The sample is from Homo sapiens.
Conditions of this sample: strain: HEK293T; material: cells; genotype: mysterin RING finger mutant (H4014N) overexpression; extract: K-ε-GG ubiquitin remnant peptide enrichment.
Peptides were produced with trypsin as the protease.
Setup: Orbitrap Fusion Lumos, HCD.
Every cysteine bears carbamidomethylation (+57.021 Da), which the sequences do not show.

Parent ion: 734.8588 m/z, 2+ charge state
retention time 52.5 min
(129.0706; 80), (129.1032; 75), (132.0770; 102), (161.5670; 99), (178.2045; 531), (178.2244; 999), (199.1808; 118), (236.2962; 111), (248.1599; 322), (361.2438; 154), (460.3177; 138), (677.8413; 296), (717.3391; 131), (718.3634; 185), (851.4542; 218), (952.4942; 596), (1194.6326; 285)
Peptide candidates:
  NCK(gg)TDFEVLTK, very strong, 99%
Modified residues: a diglycine remnant of ubiquitin on K3 | Formula: C62H101N17O22S | Calculated monoisotopic mass: 1467.7028 Da | Matched intensity: 47% | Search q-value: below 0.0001 | Protein: Dual specificity mitogen-activated protein kinase kinase 7 (MAP2K7, O14733) | Location: 324-334 | Protein's organism: Homo sapiens | Precursor neutral mass: 1467.703 Da | Residues the ladder does not order: D5-E7, T10-K11
Interpreted peaks: {"952.4942": "y8", "248.1599": "y2", "677.8413": "y10++", "1194.6326": "y9", "851.4542": "y7", "361.2438": "y3", "460.3177": "y4", "129.1032": "y1-H2O"}